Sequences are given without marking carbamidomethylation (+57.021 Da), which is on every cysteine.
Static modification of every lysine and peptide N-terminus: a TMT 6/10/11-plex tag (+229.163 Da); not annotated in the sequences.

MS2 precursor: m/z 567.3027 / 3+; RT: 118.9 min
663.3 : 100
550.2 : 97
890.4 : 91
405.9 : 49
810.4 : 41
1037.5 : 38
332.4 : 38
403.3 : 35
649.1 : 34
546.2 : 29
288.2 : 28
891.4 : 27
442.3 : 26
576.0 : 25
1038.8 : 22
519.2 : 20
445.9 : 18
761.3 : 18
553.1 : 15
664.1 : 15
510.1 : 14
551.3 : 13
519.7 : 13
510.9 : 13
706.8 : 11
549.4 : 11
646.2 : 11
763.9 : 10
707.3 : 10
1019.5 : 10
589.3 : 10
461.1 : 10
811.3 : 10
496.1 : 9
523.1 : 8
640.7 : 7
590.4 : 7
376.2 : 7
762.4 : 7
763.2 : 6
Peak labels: y2 288.2, y3 403.3, y4 550.2, y5 663.3, y5 2+ 332.4, y6 810.4, y6 2+ 405.9, b2 442.3, b3 589.3, b5 761.3, b6 890.4, b6 2+ 445.9, b7 1037.5, b8 2+ 576.0, b9 2+ 649.1, b10 2+ 706.8, b11 2+ 763.9, b7-H2O 1019.5, y5-NH3 or b4 646.2, y4 13C 551.3, y5 13C 664.1, b5 13C 762.4, y6 13C 811.3, b6 13C 891.4
Assignment: IVFGDEFLM[Oxidation]DLR (almost certain)
Formula: C75[13C]4H123N16[15N]O22S
Share of listed intensity explained: 79%
Backbone bonds with an ion: 9 of 11
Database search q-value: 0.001
Source protein: Endopeptidase Clp ATP-binding chain C (PCC_0792, B1X5I7)
Protein positions: 957-968

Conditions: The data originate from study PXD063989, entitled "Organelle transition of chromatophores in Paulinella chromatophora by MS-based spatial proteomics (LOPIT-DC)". Origin (species): Paulinella chromatophora. Experimental condition: material: cells; channels: 10 differential centrifugation fractions plus whole cell lysate. Protein cleavage by trypsin. Note that the data were acquired on Orbitrap Fusion Lumos with CID fragmentation. The fragment scans are low resolution (about ±0.5 m/z).